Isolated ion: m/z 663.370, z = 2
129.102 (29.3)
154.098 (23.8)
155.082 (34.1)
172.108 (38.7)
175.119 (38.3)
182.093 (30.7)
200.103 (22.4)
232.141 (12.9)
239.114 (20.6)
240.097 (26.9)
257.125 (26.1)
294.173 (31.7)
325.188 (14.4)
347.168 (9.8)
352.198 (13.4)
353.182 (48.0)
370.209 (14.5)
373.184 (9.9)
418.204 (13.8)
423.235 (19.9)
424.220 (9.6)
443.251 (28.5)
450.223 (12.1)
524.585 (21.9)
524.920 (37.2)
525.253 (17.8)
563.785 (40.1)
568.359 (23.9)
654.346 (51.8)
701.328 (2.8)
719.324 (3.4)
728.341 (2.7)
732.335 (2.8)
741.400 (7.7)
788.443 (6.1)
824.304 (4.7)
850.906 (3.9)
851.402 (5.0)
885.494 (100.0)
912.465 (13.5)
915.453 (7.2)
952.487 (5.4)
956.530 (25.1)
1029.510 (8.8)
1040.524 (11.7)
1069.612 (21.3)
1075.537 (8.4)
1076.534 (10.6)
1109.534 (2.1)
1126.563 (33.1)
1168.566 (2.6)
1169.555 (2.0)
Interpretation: QQLAPGYPKAPR
Estimated probability: 99%
Modified residues: none | Theoretical neutral mass: 1324.7252 Da | Explained intensity: 45% | Backbone bonds with an ion: 6 of 11 | Protein match: Treacle protein (Tcof1, O08784) | Precursor neutral mass: 1324.725 Da
Peak identities:
- int. PG, 155.082
- y1, 175.119
- b2-H2O, 239.114
- b2-NH3, 240.097
- b2, 257.125
- b3-H2O, 352.198
- b3-NH3, 353.182
- b3, 370.209
- b4-H2O, 423.235
- b4-NH3, 424.220
- y8^2+, 443.251
- y5, 568.359
- y7, 788.443
- y8, 885.494
- y9, 956.530
- y10, 1069.612

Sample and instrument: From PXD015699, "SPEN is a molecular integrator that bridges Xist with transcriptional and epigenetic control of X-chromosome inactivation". Species of origin: Mus musculus. Sample conditions: material: nuclear extract; extract: GFP-trap immunoprecipitate. Enzyme: trypsin. MS/MS on Q Exactive HF-X, fragmentation by HCD.